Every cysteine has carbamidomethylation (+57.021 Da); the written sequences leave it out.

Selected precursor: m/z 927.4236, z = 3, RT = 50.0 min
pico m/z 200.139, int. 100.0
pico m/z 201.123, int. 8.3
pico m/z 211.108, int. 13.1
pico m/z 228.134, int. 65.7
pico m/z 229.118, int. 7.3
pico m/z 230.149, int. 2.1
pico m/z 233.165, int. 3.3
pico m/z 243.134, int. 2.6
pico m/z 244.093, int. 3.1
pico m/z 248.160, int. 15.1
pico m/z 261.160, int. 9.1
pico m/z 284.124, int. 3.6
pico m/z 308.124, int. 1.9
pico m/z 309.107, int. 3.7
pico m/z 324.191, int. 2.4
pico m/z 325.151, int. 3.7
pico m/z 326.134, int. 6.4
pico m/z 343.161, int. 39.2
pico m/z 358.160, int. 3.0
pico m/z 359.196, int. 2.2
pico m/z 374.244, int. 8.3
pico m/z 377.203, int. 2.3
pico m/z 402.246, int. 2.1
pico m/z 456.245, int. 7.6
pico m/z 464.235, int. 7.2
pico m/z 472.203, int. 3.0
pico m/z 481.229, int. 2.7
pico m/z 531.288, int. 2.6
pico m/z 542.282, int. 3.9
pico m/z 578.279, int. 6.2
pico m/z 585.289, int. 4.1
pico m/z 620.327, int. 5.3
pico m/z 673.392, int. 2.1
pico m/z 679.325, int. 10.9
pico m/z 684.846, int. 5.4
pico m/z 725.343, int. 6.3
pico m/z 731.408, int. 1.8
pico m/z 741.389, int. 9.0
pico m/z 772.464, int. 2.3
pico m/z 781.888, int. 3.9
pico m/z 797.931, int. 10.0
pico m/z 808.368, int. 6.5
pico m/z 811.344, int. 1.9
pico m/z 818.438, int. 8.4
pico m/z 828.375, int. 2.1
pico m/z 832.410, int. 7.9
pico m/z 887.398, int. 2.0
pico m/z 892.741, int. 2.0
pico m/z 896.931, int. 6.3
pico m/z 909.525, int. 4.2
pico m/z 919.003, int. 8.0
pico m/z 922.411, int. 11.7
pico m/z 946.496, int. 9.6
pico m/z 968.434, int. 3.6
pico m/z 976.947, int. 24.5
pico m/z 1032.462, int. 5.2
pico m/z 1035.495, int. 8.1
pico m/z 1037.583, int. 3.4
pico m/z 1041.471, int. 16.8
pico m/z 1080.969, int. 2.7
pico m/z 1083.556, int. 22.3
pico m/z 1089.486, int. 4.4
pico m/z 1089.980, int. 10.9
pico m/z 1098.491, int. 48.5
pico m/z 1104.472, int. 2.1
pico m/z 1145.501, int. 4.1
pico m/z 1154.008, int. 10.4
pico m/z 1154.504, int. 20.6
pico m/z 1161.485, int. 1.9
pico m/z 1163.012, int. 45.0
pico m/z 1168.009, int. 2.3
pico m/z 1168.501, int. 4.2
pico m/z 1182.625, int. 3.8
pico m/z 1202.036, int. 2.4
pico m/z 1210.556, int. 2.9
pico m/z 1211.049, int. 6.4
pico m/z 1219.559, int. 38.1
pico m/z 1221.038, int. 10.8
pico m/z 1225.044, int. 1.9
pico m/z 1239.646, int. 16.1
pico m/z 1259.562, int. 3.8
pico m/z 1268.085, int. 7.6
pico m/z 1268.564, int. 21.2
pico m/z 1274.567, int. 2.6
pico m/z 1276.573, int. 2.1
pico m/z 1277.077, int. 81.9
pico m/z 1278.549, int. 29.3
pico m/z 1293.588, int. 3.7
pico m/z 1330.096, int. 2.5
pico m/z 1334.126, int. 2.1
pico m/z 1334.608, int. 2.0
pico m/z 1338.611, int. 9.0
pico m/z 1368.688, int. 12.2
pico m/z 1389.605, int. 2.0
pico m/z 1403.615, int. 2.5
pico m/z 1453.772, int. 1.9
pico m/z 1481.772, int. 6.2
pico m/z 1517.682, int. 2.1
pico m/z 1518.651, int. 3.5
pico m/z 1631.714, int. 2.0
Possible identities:
1) NLDLENECETLREELNETNSETK, confident
Mods: only the fixed ones
Formula: C111H182N32O49S
Theoretical neutral mass: 2779.2454 Da
Precursor mass error: +1.3 ppm
Matched intensity: 71%
Protein match: DNA-directed RNA polymerase subunit beta' (rpoC, Q7N9A3)
Neutral mass: 2779.249 Da
Order not fixed by the main ion series: N1-L2, T22-K23
Assigned peaks:
a2: 200.14
internal LD-CO: 201.12
b2-NH3: 211.11
b2: 228.13
internal LD: 229.12
y2-H2O: 230.15
internal LE: 243.13
internal EN: 244.09
y2: 248.16
b3-H2O: 325.15
b3-NH3: 326.13
b3: 343.16
internal DLE: 358.16
y3-H2O: 359.20
y3: 377.20
b4: 456.25
y4: 464.24
internal DLEN: 472.20
y5: 578.28
b5: 585.29
y6: 679.33
y12^2: 725.34
y13^2: 781.89
y7: 808.37
b7-NH3: 811.34
b7: 828.38
y14^2: 832.41
y15^2: 896.93
y8: 922.41
y16-NH3^2: 968.43
y16^2: 976.95
y17-H2O^2: 1032.46
y9: 1035.50
y17^2: 1041.47
y18-H2O^2: 1089.49
y18-NH3^2: 1089.98
y18^2: 1098.49
y19-H2O^2: 1154.01
y19-NH3^2: 1154.50
y19^2: 1163.01
y20-H2O^2: 1210.56
y20-NH3^2: 1211.05
y20^2: 1219.56
y21-NH3^2: 1268.56
y21^2: 1277.08
y11: 1293.59
Further peaks fit a co-eluting peptide: FLLLEGVHQSTVENLR [z=2] - b2 261.16, b3 374.24, y3 402.25, y4 531.29, b6 673.39, y6 731.41, b7 772.46, y7 818.44, b8 909.53, y8 946.50, b9 1037.58, y9 1083.56, y10 1182.63, y11 1239.65, y12 1368.69, b13 1453.77, y13 1481.77

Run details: Derived from Photorhabdus laumondii. enzyme=trypsin. Instrument = Q Exactive.